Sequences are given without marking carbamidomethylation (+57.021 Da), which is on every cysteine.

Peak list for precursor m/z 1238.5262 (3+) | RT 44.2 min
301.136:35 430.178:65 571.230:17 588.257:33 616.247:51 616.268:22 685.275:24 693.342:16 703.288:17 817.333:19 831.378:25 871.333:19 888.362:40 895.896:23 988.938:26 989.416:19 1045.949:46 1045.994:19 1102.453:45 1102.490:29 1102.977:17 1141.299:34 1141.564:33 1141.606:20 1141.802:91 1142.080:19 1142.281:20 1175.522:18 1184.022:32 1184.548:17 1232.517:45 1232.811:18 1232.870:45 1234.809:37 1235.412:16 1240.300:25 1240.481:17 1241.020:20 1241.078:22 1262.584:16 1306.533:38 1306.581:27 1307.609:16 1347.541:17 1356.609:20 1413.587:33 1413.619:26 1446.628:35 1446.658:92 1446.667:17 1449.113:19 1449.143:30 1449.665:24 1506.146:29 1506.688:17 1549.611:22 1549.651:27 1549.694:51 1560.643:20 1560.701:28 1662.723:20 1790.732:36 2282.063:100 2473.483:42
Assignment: GGWEWSNADVMNYINWETNPSSSSGNHCGTLSR
Confidence: 99%
Molecular formula: C157H225N47O55S2
Monoisotopic mass: 3712.5696 Da
Explained intensity: 43%
Bond coverage: 16 of 32
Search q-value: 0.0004
Protein: Regenerating islet-derived protein 3-gamma (Reg3g, O09049)
Organism: Mus musculus
Measured neutral mass: 3712.557 Da
Residues the ladder does not order: G1-E4, D9-V10, M11-N12, P20-S22, S23-H27, C28-R33
Ion assignments: 430.178 is b4, 588.257 is y11++, 616.247 is b5, 685.275 is b6-H2O, 693.342 is y6, 703.288 is b6, 817.333 is b7, 831.378 is y16++, 871.333 is b8-NH3, 888.362 is b8, 895.896 is y17++, 988.938 is y18++, 1045.949 is y19++, 1102.453 is b10, 1102.490 is y20++, 1175.522 is y11, 1184.022 is y21++, 1232.517 is precursor-H2O+++, 1232.870 is precursor-NH3+++, 1306.581 is y23++, 1347.541 is b12, 1413.619 is y25++, 1446.628 is y14, 1449.143 is y26++, 1506.146 is y27++, 1549.651 is y28++, 1560.701 is y15

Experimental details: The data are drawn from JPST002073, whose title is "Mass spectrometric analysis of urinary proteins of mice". The specimen is from Mus musculus. Mouse urinary proteins analysed by semiquantitative LC-MS/MS on a TripleTOF 5600. The protein sample was treated with trypsin for digestion. Source instrument: TripleTOF 5600.